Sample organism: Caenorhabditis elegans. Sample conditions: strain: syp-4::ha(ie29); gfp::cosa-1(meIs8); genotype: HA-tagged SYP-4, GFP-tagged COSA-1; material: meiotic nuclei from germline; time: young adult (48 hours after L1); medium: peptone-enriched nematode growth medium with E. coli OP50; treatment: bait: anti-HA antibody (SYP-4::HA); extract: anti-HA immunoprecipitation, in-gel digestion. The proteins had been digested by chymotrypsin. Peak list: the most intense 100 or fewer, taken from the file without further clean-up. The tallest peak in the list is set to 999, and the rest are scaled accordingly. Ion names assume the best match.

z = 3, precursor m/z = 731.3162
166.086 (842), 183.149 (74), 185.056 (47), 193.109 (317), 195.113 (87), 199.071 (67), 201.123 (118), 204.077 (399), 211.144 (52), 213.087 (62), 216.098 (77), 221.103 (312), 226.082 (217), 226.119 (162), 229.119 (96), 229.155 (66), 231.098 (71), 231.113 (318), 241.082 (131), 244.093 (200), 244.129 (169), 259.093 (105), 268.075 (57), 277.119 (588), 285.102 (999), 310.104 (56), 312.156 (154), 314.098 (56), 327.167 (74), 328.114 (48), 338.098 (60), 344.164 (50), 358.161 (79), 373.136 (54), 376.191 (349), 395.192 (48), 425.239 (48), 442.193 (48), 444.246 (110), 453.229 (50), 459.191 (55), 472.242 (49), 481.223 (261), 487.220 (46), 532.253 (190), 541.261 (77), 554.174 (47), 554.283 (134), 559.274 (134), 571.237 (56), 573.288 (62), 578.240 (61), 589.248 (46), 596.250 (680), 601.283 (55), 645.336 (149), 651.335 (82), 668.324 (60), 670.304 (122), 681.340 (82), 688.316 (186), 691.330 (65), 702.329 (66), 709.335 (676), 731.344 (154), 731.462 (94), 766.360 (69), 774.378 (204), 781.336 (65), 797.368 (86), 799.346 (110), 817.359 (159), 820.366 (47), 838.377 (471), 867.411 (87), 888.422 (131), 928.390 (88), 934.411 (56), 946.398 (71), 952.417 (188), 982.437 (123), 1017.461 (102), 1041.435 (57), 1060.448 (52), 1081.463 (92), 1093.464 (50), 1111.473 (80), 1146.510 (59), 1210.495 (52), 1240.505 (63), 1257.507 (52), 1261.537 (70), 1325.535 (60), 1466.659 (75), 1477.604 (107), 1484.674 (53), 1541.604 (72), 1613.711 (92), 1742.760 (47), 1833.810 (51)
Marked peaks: 166.09 = y1 +F; 651.34 = y5; 766.36 = y6 +D; 867.41 = y7 +T; 982.44 = y8 +D; 1111.47 = y9 +E; 285.10 = b2 +HM[Oxidation]; 481.22 = b4 +PV; 596.25 = b5 +D; 709.34 = b6 +L; 838.38 = b7 +E; 952.42 = b8 +N; 1081.46 = b9 +E; 1210.50 = b10 +E; 1325.54 = b11 +D; 1541.60 = b13 +TD; 277.12 = y2-H2O; 1093.46 = y9-H2O; 221.10 = b2-CH4SO; 532.25 = b5-CH4SO; 578.24 = b5-H2O; 645.34 = b6-CH4SO; 691.33 = b6-H2O; 774.38 = b7-CH4SO; 820.37 = b7-H2O; 888.42 = b8-CH4SO; 934.41 = b8-H2O; 1017.46 = b9-CH4SO; 1146.51 = b10-CH4SO; 1261.54 = b11-CH4SO; 1477.60 = b13-CH4SO; 1833.81 = b16-CH4SO; 453.23 = a4; 681.34 = a6; 201.12 = internal-DL-CO; 216.10 = internal-EN-CO; 226.08 = internal-EN-H2O; 229.12 = internal-DL; 231.10 = internal-EE-CO; 241.08 = internal-EE-H2O; 244.09 = internal-EN; 244.13 = internal-DK; 259.09 = internal-EE; 312.16 = internal-PVD; 344.16 = internal-M[Oxidation]PV; 358.16 = internal-DLE; 373.14 = internal-ENE; 425.24 = internal-PVDL; 444.25 = internal-TDKV; 459.19 = internal-M[Oxidation]PVD; 472.24 = internal-DKVE; 554.28 = internal-PVDLE; 668.32 = internal-PVDLEN
Proposed sequence: HM[Oxidation]PVDLENEEDTDKVEEF
Match probability: 0.99
Other candidates: nothing close
Modifications: oxidation on M2; Formula: C92H138N22O38S; Mass error: +0.2 ppm; Bond coverage: 12 of 17; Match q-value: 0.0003; Measured neutral mass: 2190.927 Da; Order not shown by the fragments: H1-M2, P3-V4, K14-E17